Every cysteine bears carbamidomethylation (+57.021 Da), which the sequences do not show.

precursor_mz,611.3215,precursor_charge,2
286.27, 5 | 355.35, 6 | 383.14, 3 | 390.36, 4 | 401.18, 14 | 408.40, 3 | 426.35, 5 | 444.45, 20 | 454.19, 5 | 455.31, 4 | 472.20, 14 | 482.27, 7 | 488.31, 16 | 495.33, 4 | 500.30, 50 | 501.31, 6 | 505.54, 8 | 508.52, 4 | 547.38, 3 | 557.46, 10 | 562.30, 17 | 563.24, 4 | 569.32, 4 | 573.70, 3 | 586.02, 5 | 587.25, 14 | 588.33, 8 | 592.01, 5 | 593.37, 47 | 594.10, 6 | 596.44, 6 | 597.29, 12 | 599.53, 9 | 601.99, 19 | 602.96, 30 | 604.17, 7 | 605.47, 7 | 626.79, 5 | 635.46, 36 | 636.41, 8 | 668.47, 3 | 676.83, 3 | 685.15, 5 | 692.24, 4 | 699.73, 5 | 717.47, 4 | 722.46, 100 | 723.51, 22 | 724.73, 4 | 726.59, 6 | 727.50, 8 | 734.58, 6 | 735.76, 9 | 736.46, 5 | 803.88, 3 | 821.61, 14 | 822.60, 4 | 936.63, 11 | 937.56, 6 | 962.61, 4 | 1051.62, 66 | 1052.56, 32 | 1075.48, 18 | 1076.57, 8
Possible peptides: {"AVDDVSFDILK": "99%"}
Modifications: none
Chemical formula: C55H88N12O19
Precursor mass error: -0.3 ppm
Share of listed intensity explained: 57%
Cleavages seen: 8 of 10
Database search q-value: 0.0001
Measured neutral mass: 1220.628 Da
Explained peaks:
- 722.46: y6
- 1051.62: y9
- 500.30: b5
- 635.46: y5
- 1052.56: y9 isotope
- 723.51: y6 isotope
- 1075.48: b10
- 488.31: y4
- 401.18: b4
- 821.61: y7
- 587.25: b6
- 936.63: y8
- 636.41: y5 isotope
- 1076.57: b10 isotope
- 482.27: b5-H2O
- 501.31: b5 isotope
- 937.56: y8 isotope
- 355.35: y3-H2O
- 286.27: b3
- 569.32: b6-H2O
- 962.61: b9
- 822.60: y7 isotope
- 383.14: b4-H2O

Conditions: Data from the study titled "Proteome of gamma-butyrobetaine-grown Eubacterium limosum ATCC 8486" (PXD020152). The specimen is from Eubacterium limosum. Conditions of this sample: strain: ATCC 8486; genome: CP019962.1; material: cells; treatment: gamma-butyrobetaine as growth substrate; dose: 50 mM; medium: defined anaerobic low salt medium. The proteins underwent trypsin digestion. Mass spectrometer used: Orbitrap Fusion. Fragment m/z values are accurate only to about 0.5.